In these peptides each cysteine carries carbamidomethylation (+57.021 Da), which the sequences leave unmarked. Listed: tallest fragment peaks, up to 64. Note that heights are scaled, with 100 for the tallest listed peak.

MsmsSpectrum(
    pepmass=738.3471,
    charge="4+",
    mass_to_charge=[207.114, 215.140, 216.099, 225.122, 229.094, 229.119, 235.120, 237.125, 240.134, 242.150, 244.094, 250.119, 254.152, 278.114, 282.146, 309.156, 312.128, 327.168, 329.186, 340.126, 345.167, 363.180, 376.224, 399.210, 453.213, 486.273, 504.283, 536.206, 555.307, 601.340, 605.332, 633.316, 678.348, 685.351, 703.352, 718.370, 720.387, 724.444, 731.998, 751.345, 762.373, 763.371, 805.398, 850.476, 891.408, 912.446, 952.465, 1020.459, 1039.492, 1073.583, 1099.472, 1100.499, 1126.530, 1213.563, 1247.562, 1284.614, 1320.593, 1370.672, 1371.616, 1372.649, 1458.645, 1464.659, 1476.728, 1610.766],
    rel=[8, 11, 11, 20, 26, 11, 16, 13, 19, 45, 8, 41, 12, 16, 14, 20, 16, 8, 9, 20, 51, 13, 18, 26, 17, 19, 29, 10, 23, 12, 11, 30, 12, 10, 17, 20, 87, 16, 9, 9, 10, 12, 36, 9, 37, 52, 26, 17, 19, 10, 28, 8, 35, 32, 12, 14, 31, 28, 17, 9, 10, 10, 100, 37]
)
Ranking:
#1 LQSAAQSAHSGSGSAPAASASSSFSYGVSHR (fairly high, 90%)
Theoretical neutral mass: 2949.3601 Da
Error: -0.3 ppm
Share of listed intensity explained: 31%
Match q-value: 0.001
Protein: Thyroid hormone receptor interactor 11 (Trip11, B2RY51)
Residues: 124-154
Organism: Mus musculus
Residues the ladder does not order: L1-Q2, A4-A8, H9-A15, P16-A18, G27-V28, S29-R31
Assigned peaks: b2 (242.150), y16 (1610.766), y7 (805.398), y10 (1126.530), y11 (1213.563), y8 (952.465), y3 (399.210), y5 (555.307), b2-NH3 (225.122), y6 (718.370), y9 (1039.492), int(APA) (240.134), y22-NH3++ (1020.459), y13 (1371.616), y12 (1284.614), int(GSA) (216.099), y23+++ (731.998), b3 (329.186), int(SAPA) (327.168)

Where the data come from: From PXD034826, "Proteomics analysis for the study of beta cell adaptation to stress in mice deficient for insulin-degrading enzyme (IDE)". The sample was prepared from Mus musculus. Recorded for this sample: strain: NOD; material: pancreatic islets. Proteolytic enzyme: trypsin. For these measurements the instrument was timsTOF. Charge deconvolution was applied to those fragments whose charge was readable.